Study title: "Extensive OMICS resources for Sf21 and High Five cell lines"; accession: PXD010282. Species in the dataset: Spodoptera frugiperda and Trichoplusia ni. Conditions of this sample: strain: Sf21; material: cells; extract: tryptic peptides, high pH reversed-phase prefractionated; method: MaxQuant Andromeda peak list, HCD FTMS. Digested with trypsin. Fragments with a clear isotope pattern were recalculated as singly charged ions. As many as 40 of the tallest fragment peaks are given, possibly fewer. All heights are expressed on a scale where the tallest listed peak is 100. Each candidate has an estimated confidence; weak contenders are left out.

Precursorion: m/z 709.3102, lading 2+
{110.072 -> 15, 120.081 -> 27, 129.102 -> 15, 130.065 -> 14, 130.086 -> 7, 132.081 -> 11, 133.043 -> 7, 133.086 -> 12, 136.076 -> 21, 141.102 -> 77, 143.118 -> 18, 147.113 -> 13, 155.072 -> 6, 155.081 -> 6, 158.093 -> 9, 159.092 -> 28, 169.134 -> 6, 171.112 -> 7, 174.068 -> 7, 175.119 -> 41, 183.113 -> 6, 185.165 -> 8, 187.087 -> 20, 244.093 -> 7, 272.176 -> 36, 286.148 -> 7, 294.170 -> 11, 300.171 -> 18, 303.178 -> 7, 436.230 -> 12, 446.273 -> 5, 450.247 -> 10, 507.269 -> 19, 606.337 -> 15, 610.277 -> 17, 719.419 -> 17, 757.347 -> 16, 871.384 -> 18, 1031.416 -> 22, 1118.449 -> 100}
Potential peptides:
#1 LWSC(+57.02)NFC(+57.02)FQR	0.99
Elemental formula: C63H88N18O16S2 | Theoretical neutral mass: 1416.6067 Da | Precursor mass error: -0.6 ppm | Bonds covered: 8 of 9 | Measured neutral mass: 1416.606 Da | Residues the ladder does not order: L1-W2
Peak labels:
1118.449,y8+
175.119,y1+
272.176,a2+
159.092,immonium W
120.081,immonium F
1031.416,y7+
871.384,y6+
300.171,b2+
610.277,y4+
757.347,y5+
450.247,y3+
158.093,y1-NH3+
286.148,y2-NH3+
303.178,y2+
133.043,immonium C(cam)